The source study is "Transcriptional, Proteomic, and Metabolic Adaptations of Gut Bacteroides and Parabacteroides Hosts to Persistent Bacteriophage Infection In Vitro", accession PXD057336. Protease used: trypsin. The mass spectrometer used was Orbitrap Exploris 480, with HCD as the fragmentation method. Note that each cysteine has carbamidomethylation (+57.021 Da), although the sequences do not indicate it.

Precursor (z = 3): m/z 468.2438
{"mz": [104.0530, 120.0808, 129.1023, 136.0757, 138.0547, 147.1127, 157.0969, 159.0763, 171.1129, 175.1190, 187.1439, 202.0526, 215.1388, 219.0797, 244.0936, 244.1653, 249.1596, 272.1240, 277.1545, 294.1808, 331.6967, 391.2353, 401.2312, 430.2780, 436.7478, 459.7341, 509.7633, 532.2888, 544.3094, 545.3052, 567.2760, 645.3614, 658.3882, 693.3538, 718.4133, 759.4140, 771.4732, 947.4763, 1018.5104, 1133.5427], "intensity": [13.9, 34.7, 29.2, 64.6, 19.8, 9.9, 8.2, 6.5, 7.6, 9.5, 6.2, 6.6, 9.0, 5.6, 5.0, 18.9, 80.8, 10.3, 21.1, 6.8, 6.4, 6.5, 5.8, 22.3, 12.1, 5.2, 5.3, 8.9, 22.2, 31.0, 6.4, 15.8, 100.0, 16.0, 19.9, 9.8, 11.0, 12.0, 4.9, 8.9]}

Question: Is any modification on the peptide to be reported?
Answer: Modifications to report: none.

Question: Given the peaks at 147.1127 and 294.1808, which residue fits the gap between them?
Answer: The spacing of 147.0681 matches phenylalanine (F), whose residue mass is 147.0684.

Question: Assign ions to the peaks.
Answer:
104.0530 Imm-M
120.0808 Imm-F
129.1023 y1-H2O
147.1127 y1
171.1129 b2
244.0936 DAG internal
272.1240 GVD internal
277.1545 y2-NH3
294.1808 y2
509.7633 y9 2+
532.2888 y4
567.2760 y10 2+
759.4140 y6
947.4763 y8
1018.5104 y9
1133.5427 y10

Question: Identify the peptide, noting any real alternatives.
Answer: IGVDAGMNLTHFK [high]
Probably mixed in: YIIDAAIR (2+, m/z 467.77): y1 175.1190, y4 430.2780, y5 545.3052, y6 658.3882, y7 771.4732